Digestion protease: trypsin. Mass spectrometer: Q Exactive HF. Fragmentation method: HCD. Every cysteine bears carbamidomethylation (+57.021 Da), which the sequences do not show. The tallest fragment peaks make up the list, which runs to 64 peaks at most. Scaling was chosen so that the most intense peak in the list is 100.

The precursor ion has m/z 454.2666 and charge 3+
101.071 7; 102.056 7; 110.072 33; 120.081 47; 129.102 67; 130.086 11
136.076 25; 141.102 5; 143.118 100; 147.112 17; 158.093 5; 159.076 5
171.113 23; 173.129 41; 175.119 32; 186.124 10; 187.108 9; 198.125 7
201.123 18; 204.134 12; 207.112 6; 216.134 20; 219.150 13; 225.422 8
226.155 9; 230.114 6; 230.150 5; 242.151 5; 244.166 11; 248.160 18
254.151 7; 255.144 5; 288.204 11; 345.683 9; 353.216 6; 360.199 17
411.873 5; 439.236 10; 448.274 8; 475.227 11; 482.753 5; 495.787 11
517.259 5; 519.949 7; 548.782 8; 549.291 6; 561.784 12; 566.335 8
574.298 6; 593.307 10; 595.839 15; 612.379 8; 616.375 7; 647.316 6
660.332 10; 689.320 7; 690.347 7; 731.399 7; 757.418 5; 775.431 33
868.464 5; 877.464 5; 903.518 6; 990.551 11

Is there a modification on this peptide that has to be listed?
None.

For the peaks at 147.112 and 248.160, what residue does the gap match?
The gap equals 101.048 and corresponds to threonine (T), which has a residue mass of 101.048.

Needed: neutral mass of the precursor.
1359.778 Da, calculated as (m/z − 1.00728) × 3.

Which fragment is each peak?
129.102 -> y1-18, 130.086 -> y1-17, 143.118 -> a2, 147.112 -> y1, 171.113 -> b2, 230.150 -> a3, 248.160 -> y2, 353.216 -> b4-18, 448.274 -> y4, 495.787 -> y10^2, 595.839 -> y12^2, 757.418 -> y8-18, 775.431 -> y8, 903.518 -> y9, 990.551 -> y10

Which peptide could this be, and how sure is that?
AVSLSKGGNVSLTK
ID confidence: confident
Also possible: nothing close